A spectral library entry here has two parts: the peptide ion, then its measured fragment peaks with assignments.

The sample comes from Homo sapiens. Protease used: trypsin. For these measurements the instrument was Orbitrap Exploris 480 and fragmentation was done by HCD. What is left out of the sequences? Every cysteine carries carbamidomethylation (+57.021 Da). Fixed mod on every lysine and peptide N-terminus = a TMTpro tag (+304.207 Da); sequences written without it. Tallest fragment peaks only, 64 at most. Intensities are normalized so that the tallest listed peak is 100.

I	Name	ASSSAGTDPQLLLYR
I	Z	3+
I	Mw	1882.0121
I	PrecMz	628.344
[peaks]
x=110.071 y=57.3
x=115.086 y=23.1
x=120.081 y=46.8
x=136.075 y=41.7 imm. Y
x=141.066 y=12.8
x=143.118 y=10.3
x=147.076 y=10.5
x=155.081 y=9.1
x=158.092 y=12.5 y1-NH3
x=159.091 y=10.9
x=175.118 y=84.8 y1
x=199.181 y=8.5
x=213.086 y=9.2
x=226.118 y=14.6
x=230.170 y=56.1
x=233.180 y=16.3
x=240.134 y=11.6
x=256.092 y=9.8
x=277.223 y=9.1
x=288.202 y=9.9
x=305.214 y=66.6 tag ion
x=306.053 y=11.2
x=320.123 y=10.3
x=323.224 y=100.0
x=338.184 y=8.9 y2
x=348.256 y=13.1 a1
x=376.251 y=25.9 b1
x=376.287 y=9.9
x=388.287 y=17.2
x=404.282 y=26.4
x=418.298 y=19.2
x=426.214 y=12.9
x=440.283 y=15.5
x=451.319 y=70.8
x=451.777 y=10.5 y7(2+)
x=463.284 y=8.6 b2
x=508.340 y=12.6
x=548.372 y=41.3
x=550.314 y=15.9 b3
x=564.350 y=21.4 y4
x=564.404 y=17.4
x=589.326 y=8.3
x=610.334 y=10.3
x=611.314 y=12.0
x=618.379 y=9.7
x=619.336 y=25.9 b4-H2O
x=619.891 y=33.4
x=637.345 y=37.8 b4
x=646.330 y=14.4
x=669.143 y=10.3
x=677.433 y=23.9 y5
x=707.403 y=9.1
x=708.384 y=13.1 b5
x=805.490 y=20.7 y6
x=865.055 y=9.3
x=902.544 y=87.4 y7
x=981.479 y=13.3 b8
x=993.117 y=8.5
x=1031.523 y=11.7
x=1083.647 y=13.6
x=1098.651 y=10.1
x=1099.657 y=25.8
x=1102.669 y=9.6
x=1162.000 y=10.7
Confidence: 0.99

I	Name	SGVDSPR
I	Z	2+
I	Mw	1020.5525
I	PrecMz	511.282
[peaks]
x=110.071 y=12.2
x=112.087 y=11.5 imm. R-NH3
x=113.071 y=4.2
x=115.086 y=8.7
x=116.070 y=6.5
x=140.081 y=8.1
x=143.081 y=15.2
x=158.092 y=14.6 y1-NH3
x=171.076 y=19.3
x=175.119 y=78.0 y1
x=212.139 y=4.4
x=228.097 y=4.3
x=230.170 y=15.0
x=232.140 y=4.6
x=233.180 y=4.6
x=245.124 y=21.3
x=255.145 y=32.3 y2-NH3
x=272.171 y=17.6 y2
x=305.214 y=14.4 tag ion
x=323.224 y=10.7
x=329.193 y=8.5
x=341.194 y=4.5 y3-H2O
x=342.177 y=9.2 y3-NH3
x=359.203 y=100.0 y3
x=361.219 y=7.1
x=384.187 y=5.0
x=388.287 y=5.4
x=392.246 y=5.5 b1
x=433.272 y=7.8
x=449.266 y=6.2 b2
x=451.319 y=11.3
x=474.229 y=4.0 y4
x=502.276 y=4.3 p-H2O(2+)
x=504.311 y=4.2
x=520.340 y=5.0 a3
x=548.335 y=8.9 b3
x=556.792 y=8.7
x=561.332 y=6.1
x=570.299 y=6.4
x=594.799 y=5.9
x=630.336 y=14.9
x=663.362 y=55.3 b4
x=685.842 y=8.6
x=686.343 y=9.6
x=690.372 y=6.9
x=732.384 y=4.6 b5-H2O
x=741.387 y=12.0
x=750.394 y=16.9 b5
x=792.393 y=7.6
x=831.411 y=3.9
x=842.410 y=7.4
x=843.408 y=7.8
x=844.400 y=8.6
x=846.414 y=5.4
x=847.404 y=8.0
x=849.416 y=10.4
x=860.421 y=33.5
x=861.422 y=64.9
x=864.430 y=48.2
x=865.432 y=49.6
x=866.439 y=75.4
x=890.422 y=4.7
x=892.426 y=4.2
x=894.429 y=4.9
Confidence: 0.99

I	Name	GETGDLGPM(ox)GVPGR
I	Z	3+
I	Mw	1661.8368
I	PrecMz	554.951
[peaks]
x=110.071 y=7.2
x=112.087 y=2.8 imm. R-NH3
x=115.086 y=2.7
x=120.081 y=5.5
x=136.075 y=4.1
x=153.102 y=6.2
x=155.081 y=5.9 GP internal
x=158.092 y=5.0 y1-NH3
x=172.108 y=3.1
x=175.119 y=19.7 y1
x=181.097 y=5.2
x=230.170 y=7.6
x=232.140 y=2.9 y2
x=233.180 y=4.8
x=238.118 y=3.8
x=240.134 y=3.8
x=245.095 y=9.4 PM(ox) internal
x=274.103 y=3.7 TGD internal
x=287.661 y=4.9
x=302.116 y=6.2 GPM(ox) internal
x=305.214 y=7.9 tag ion
x=312.166 y=15.6 y3-NH3
x=316.172 y=2.9
x=323.224 y=13.7
x=329.193 y=49.4 y3
x=333.190 y=11.9 y7-CH4SO(2+)
x=359.138 y=2.9 GPM(ox)G internal
x=361.700 y=2.5 y8-CH4SO(2+)
x=362.236 y=6.3 b1
x=365.188 y=27.5 y7(2+)
x=366.213 y=3.0
x=373.190 y=2.7
x=376.251 y=2.3
x=393.699 y=5.0 y8(2+)
x=394.207 y=3.0
x=401.185 y=2.9 PM(ox)GV internal
x=428.261 y=4.7 y4
x=430.211 y=2.7
x=440.282 y=2.7
x=451.319 y=8.5
x=458.738 y=3.6
x=463.283 y=3.1 a2
x=485.282 y=51.8 y5
x=491.277 y=18.0 b2
x=504.310 y=2.7
x=568.318 y=17.6 y6-CH4SO
x=592.325 y=5.3 b3
x=605.394 y=3.3
x=631.335 y=3.0 b4-H2O
x=632.317 y=16.1 y6
x=649.347 y=8.4 b4
x=665.372 y=30.7 y7-CH4SO
x=692.389 y=3.5
x=695.370 y=2.4
x=722.393 y=27.5 y8-CH4SO
x=729.370 y=12.6 y7
x=746.362 y=4.9 b5-H2O
x=763.370 y=6.4
x=764.373 y=100.0 b5
x=786.391 y=11.5 y8
x=849.461 y=3.7 a6
x=877.457 y=13.0 b6
x=916.468 y=7.2 b7-H2O
x=934.478 y=22.7 b7
Confidence: 0.99

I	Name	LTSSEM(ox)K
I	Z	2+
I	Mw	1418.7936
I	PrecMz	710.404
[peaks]
x=110.071 y=12.0
x=112.076 y=6.7
x=115.086 y=7.1
x=136.076 y=17.4
x=138.055 y=11.0
x=143.081 y=6.9
x=155.081 y=7.5
x=171.076 y=11.5
x=175.119 y=15.8
x=187.071 y=5.6
x=226.118 y=4.5
x=230.170 y=29.7
x=232.140 y=4.9
x=232.176 y=6.5
x=233.180 y=15.4
x=305.214 y=26.1 tag ion
x=323.224 y=15.6
x=334.107 y=6.0
x=348.256 y=11.6
x=362.235 y=5.1
x=376.287 y=4.5
x=388.287 y=5.0
x=390.303 y=8.4 a1
x=418.298 y=22.7 b1
x=434.256 y=7.7
x=451.319 y=31.8 y1
x=465.245 y=7.2
x=508.340 y=6.4
x=519.212 y=6.1
x=519.345 y=8.4 b2
x=522.356 y=8.7
x=534.356 y=8.3 y2-CH4SO
x=535.304 y=7.0
x=606.376 y=5.9 b3
x=669.399 y=5.4
x=678.404 y=100.0 p-CH4SO(2+)
x=691.339 y=9.3
x=692.370 y=4.2
x=692.415 y=7.7
x=693.405 y=12.4 b4
x=698.368 y=9.0
x=702.892 y=4.1
x=723.360 y=9.1
x=750.432 y=4.8 y4-CH4SO
x=755.387 y=5.0
x=756.393 y=5.0
x=783.399 y=5.9
x=794.456 y=8.1 a5
x=822.451 y=11.7 b5
x=837.463 y=4.8 y5-CH4SO
x=884.428 y=7.9 y5-NH3
x=885.433 y=9.2
x=905.488 y=5.9 b6-CH4SO
x=938.509 y=16.2 y6-CH4SO
x=966.503 y=4.4
x=1002.508 y=7.5 y6
x=1051.594 y=4.8
x=1126.636 y=4.2
x=1194.666 y=13.4
x=1195.663 y=43.3
x=1198.675 y=15.1
x=1200.687 y=18.5
x=1259.669 y=17.2
x=1264.681 y=9.0
Confidence: 0.99